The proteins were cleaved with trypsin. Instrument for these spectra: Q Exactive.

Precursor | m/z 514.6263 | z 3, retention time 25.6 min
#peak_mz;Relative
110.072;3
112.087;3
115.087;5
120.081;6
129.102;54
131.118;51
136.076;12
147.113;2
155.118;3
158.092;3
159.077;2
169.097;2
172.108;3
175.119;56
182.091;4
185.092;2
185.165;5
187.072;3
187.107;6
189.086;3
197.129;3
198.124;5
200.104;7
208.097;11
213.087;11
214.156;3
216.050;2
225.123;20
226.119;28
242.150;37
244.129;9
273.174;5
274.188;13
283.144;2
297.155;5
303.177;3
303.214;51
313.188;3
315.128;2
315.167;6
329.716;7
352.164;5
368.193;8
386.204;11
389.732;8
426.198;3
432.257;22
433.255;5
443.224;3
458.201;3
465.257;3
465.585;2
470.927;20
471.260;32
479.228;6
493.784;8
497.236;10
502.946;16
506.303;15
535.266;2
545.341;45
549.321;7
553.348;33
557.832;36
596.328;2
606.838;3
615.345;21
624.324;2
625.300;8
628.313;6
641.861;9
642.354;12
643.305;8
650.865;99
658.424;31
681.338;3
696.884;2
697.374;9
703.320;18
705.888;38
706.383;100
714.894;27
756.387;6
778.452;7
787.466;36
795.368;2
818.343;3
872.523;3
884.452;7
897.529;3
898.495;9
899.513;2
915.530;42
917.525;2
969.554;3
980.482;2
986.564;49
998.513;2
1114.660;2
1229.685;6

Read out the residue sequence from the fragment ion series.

In neutral form, the 3+ precursor at m/z 514.6263 has a mass of 1540.857 Da.

From a start of water plus a proton (19.018), the y ions read from the C-terminal end:
y1 175.119: +156.101 = R
y2 303.214: +128.095 = K
y3 432.257: +129.043 = E
y4 545.341: +113.084 = L/I
y5 658.424: +113.083 = L/I
y6 787.466: +129.042 = E
y7 915.530: +128.064 = Q
y8 986.564: +71.034 = A
y9 1114.660: +128.096 = K
y10 1229.685: +115.025 = D
Interval from the last y ion to the full peptide (MH+): 312.18 = an unresolved gap

b ions in order from the N-terminus, measured from a proton (1.007):
b2 242.150: +241.143 = tentatively L/I + Q, order unknown
b3 313.188: +71.038 = A
b 884.452: +571.264 = an unresolved gap

Result: {241.143}ADKAQELLEKR, incomplete where a mass is shown. Any L could be I.

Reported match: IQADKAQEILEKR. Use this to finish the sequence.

The gap of 241.143 is IQ, calculated 241.143.
Whole peptide: calculated 1540.857 Da, measured 1540.857.

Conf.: almost certain, 99%
Peak annotations: 112.087 is immonium R-NH3, 158.092 is y1-NH3, 159.077 is internal AD-CO, 172.108 is internal QA-CO, 175.119 is y1, 187.072 is internal AD, 200.104 is internal QA, 214.156 is a2, 225.123 is b2-NH3, 242.150 is b2, 244.129 is internal DK, 273.174 is y4^2+, 303.214 is y2, 313.188 is b3, 315.128 is internal QAD, 315.167 is internal ADK, 329.716 is y5^2+, 386.204 is internal ADKA, 432.257 is y3, 443.224 is internal QADK, 493.784 is y8^2+, 545.341 is y4, 549.321 is y9-NH3^2+, 557.832 is y9^2+, 606.838 is y10-NH3^2+, 615.345 is y10^2+, 641.861 is y11-H2O^2+, 642.354 is y11-NH3^2+, 650.865 is y11^2+, 658.424 is y5, 705.888 is y12-H2O^2+, 706.383 is y12-NH3^2+, 714.894 is y12^2+, 787.466 is y6, 884.452 is b8, 898.495 is y7-NH3, 915.530 is y7, 986.564 is y8, 1114.660 is y9, 1229.685 is y10